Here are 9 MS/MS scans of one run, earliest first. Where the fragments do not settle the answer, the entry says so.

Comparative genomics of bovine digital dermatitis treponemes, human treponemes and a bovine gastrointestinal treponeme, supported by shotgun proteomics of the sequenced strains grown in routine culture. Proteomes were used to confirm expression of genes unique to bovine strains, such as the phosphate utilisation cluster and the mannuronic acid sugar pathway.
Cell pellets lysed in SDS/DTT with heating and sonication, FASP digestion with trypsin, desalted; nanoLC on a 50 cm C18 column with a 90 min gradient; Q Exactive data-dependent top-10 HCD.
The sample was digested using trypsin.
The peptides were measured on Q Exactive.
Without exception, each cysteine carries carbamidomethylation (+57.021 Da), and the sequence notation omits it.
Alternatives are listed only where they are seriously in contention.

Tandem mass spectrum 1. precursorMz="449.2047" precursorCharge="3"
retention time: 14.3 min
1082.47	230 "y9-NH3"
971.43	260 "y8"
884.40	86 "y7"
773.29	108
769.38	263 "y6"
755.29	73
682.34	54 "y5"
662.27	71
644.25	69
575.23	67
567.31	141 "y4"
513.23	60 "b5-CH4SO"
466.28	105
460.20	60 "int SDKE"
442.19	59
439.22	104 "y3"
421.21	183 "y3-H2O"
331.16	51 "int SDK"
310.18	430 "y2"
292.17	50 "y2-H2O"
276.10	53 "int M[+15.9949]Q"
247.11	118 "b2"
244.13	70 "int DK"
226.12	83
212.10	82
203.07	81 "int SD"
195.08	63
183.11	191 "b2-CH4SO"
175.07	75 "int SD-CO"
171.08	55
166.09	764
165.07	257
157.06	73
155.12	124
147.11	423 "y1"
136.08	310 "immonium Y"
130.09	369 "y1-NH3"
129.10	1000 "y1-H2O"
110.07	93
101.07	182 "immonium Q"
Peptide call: VM[+15.9949]QSDSDKEYK [near certain, 99%]
Mods: oxidation on M2; Error: +4.1 ppm

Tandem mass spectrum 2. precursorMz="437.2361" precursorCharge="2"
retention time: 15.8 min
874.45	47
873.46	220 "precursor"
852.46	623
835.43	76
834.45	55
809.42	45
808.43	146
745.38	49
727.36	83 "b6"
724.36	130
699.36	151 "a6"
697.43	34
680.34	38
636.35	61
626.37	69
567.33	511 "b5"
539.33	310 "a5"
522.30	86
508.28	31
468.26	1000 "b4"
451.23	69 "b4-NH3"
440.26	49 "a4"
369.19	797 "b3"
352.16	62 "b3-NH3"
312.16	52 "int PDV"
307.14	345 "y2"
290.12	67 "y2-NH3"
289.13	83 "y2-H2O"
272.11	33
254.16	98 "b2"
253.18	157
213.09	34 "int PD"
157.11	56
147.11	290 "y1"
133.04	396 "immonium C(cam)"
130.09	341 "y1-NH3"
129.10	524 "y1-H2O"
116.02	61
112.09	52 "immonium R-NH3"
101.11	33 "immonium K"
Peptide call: RPDVVCK [near certain, 99%]
Mods: only the fixed ones; Error: +4.4 ppm

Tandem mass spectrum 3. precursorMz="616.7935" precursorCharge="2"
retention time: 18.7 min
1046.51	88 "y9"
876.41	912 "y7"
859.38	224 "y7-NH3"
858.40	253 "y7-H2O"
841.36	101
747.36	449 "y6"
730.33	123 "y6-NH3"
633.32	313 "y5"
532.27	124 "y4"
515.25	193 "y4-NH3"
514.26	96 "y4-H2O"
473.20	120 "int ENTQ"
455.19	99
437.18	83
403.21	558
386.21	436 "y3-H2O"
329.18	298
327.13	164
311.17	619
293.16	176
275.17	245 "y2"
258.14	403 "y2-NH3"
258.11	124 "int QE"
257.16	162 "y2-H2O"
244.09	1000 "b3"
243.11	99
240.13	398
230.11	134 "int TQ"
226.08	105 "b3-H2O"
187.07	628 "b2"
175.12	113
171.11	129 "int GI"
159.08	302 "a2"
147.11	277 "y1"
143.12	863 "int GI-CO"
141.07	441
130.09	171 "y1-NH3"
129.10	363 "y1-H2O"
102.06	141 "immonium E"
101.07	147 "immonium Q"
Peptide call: ADGIENTQEQK [near certain, 99%]
Mods: none; Error: +3.6 ppm

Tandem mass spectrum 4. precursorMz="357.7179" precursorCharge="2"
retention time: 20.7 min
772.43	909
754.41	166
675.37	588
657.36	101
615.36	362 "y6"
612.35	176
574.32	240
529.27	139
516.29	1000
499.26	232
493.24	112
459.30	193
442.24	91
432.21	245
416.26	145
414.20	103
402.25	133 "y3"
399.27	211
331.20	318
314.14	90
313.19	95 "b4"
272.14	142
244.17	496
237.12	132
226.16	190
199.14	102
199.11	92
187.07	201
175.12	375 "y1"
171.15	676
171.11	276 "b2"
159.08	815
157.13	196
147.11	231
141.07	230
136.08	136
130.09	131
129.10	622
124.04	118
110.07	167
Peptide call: VAAANLR [very likely, 85%]
Mods: none; Error: +3.9 ppm
Probable second peptide in the scan: DALPTDKSPK (3+, m/z 357.86): y1 147.11, b2 187.07, y2 244.17, y3 331.20, y4 459.30, y5 574.32, y6 675.37

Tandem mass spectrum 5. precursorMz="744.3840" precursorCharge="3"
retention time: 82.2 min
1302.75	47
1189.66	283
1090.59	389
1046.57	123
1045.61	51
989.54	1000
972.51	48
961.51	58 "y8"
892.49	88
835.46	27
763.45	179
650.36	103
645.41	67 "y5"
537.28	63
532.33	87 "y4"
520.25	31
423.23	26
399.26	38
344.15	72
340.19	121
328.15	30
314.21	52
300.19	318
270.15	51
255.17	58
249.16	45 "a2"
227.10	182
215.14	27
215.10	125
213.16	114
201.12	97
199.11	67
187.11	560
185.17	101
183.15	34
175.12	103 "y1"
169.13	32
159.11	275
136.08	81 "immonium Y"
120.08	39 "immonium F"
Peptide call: YLNPEIEQSPVSNDIPFIR [toss-up, 60%]
Probable second peptide in the scan: SVIVTPEILNTFR (2+, m/z 744.93): b2 187.11, b3 300.19, b4 399.26, y3 423.23, y4 537.28, y5 650.36, y6 763.45, y7 892.49, y8 989.54, y9 1090.59, y10 1189.66, y11 1302.75

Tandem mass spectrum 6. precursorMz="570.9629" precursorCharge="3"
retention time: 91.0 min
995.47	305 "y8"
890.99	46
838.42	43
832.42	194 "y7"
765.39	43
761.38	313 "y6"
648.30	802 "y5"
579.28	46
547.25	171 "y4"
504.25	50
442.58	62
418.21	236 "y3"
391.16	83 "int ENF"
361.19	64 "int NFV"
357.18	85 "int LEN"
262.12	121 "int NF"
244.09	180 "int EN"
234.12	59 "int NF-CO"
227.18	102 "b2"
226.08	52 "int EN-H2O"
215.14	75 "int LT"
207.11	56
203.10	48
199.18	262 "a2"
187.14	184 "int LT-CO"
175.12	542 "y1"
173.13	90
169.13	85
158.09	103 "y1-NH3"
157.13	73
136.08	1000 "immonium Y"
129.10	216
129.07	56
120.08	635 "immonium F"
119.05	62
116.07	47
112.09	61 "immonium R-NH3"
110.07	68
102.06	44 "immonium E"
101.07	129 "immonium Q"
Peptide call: LLENFVYALTEQDR [near certain, 99%]
Mods: none; Error: +2.6 ppm

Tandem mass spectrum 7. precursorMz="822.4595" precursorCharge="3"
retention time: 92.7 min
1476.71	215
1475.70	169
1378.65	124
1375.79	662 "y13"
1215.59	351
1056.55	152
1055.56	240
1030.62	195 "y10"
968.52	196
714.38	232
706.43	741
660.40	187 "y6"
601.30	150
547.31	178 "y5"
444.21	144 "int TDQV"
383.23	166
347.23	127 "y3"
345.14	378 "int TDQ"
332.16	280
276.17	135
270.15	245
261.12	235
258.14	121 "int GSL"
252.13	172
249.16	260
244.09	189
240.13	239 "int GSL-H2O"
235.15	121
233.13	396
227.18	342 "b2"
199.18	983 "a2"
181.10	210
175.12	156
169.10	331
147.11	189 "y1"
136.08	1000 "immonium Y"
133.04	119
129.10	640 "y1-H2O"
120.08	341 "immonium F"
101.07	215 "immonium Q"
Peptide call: LITDQVYEKPTFGSLLLAESLK [very likely, 90%]
Mods: none; Error: +4.1 ppm

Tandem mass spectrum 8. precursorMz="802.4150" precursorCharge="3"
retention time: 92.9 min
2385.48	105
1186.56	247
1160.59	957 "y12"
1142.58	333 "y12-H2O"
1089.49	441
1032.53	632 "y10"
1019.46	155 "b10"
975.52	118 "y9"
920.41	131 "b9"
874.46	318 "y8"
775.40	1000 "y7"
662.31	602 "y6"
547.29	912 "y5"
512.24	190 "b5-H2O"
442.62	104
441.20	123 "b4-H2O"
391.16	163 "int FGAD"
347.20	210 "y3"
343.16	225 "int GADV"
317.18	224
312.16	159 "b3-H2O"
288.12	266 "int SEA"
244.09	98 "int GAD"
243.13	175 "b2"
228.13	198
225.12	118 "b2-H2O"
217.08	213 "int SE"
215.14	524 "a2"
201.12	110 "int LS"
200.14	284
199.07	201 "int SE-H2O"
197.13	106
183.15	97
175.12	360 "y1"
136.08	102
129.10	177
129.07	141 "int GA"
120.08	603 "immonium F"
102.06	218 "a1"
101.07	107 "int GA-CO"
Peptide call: ELSEAFGADVLLGAGTVLDAETAR [near certain, 99%]
Mods: none; Error: +4.6 ppm

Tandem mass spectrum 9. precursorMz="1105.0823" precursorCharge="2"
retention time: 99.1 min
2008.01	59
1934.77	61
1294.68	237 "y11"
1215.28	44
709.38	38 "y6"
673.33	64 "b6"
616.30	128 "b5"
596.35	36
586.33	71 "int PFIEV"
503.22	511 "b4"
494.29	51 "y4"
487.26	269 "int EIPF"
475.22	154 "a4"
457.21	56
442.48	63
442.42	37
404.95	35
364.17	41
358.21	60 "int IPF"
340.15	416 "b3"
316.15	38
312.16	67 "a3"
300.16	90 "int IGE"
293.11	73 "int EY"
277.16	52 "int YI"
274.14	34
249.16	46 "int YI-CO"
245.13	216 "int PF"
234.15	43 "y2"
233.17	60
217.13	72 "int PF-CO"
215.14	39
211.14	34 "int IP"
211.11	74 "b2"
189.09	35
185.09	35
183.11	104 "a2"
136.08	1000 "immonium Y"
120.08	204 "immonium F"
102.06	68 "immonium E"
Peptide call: [-17.0265]-QVEYIGEIPFIEVNTFISK [near certain, 99%]
Mods: cyclisation to pyroglutamate on the N-terminus; Error: +6.6 ppm